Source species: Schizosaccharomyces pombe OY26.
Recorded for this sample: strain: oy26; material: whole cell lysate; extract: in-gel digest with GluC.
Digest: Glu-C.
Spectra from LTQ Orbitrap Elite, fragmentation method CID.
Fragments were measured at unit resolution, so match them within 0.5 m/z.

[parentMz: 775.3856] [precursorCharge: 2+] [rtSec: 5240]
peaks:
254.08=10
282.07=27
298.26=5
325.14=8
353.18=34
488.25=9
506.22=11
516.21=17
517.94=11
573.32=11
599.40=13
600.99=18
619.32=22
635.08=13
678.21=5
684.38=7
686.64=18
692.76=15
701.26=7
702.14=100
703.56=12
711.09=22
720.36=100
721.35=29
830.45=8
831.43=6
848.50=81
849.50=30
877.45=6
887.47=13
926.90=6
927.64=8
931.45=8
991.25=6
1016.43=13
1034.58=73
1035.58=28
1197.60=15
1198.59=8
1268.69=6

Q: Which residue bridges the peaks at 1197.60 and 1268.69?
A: The step is 71.09; alanine (A) has residue mass 71.04 and matches it.

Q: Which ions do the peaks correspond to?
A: y4 at 506.22 | y5 +L at 619.32 | y6 +T at 720.36 | y7 +K at 848.50 | y8 +W at 1034.58 | y8^2+ at 517.94 | y9 +Y at 1197.60 | y9^2+ at 599.40 | y10 +A at 1268.69 | y10^2+ at 635.08 | b3 +[-17.0265]-QAV at 282.07 | b4 +A at 353.18 | b5 +Y at 516.21 | b7 +WK at 830.45 | b8 +T at 931.45 | b10^2+ +LR at 600.99 | y12-H2O^2+ at 711.09 | a3 at 254.08 | a4 at 325.14 | a5 or y4-H2O at 488.25 | b12^2+ or b6 at 702.14 | y6 isotope at 721.35 | y7 isotope at 849.50 | y8 isotope at 1035.58 | y9 isotope at 1198.59

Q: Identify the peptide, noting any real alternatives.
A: [-17.0265]-QAVAYWKTLRSDE
ID confidence: 0.99

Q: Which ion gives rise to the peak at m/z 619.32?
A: mz=619.32; ion=y5; description=the last 5 residues (LRSDE), charge 1+

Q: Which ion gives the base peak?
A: m/z 720.36 is labelled y6, which refers to the last 6 residues (TLRSDE), charge 1+.